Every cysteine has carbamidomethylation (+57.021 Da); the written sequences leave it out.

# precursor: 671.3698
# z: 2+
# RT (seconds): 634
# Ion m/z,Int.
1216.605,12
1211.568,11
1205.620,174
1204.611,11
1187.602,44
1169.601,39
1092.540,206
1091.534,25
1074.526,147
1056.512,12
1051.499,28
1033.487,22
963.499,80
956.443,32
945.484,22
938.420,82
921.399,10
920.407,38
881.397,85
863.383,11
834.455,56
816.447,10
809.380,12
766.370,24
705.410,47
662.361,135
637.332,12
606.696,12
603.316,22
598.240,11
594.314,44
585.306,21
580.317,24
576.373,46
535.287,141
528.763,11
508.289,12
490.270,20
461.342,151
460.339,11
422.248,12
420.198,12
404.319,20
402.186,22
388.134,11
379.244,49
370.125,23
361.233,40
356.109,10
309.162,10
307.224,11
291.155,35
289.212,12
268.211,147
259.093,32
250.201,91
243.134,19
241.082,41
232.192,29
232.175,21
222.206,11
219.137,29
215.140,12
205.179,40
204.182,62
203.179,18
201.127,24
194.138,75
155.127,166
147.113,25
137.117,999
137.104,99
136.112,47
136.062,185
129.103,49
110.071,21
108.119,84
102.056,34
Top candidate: K(+8)LEEEEDGK(+8)LK(+8)
Estimated confidence: 0.99
Lower-ranked matches: none
Modifications: a heavy SILAC label on K1, a heavy SILAC label on K9 and a heavy SILAC label on K11
Formula: C38[13C]18H96N8[15N]6O22
Calculated monoisotopic mass: 1340.7250 Da
Error: +0.1 ppm
Backbone bonds with an ion: 10 of 10
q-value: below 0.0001
Observed mass: 1340.725 Da
Fragment annotation:
102.06 → Imm-E
137.12 → y1-H2O
155.13 → y1
194.14 → internal-GK(+8)
215.14 → internal-LE-CO
222.21 → a2
232.19 → b2-H2O
241.08 → internal-EE-H2O
243.13 → internal-LE
250.20 → b2
259.09 → internal-EE
268.21 → y2
307.22 → internal-GK(+8)L
309.16 → internal-DGK(+8)
361.23 → b3-H2O
370.13 → internal-EEE-H2O
379.24 → b3
388.13 → internal-EEE
404.32 → y3
422.25 → internal-DGK(+8)L
461.34 → y4
490.27 → b4-H2O
508.29 → b4
528.76 → b9-H2O^2
576.37 → y5
585.31 → b10-H2O^2
594.31 → b10^2
603.32 → y10^2
637.33 → b5
662.36 → prec-H2O^2
705.41 → y6
766.37 → b6
816.45 → y7-H2O
834.46 → y7
863.38 → b7-H2O
881.40 → b7
920.41 → b8-H2O
921.40 → b8-NH3
938.42 → b8
945.48 → y8-H2O
963.50 → y8
1056.51 → b9-H2O
1074.53 → b9
1092.54 → y9
1169.60 → b10-H2O
1187.60 → b10
1205.62 → y10

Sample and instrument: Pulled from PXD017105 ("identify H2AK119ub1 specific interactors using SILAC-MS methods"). The sample was prepared from Homo sapiens. Conditions of this sample: strain: HEK293T; material: nuclear extract pull-down; extract: mononucleosome pull-down, in-gel digest; bait: H2AK119ub1 mononucleosome and unmodified H2A mononucleosome mixed. The protease here was trypsin. Which instrument and fragmentation? Q Exactive and HCD.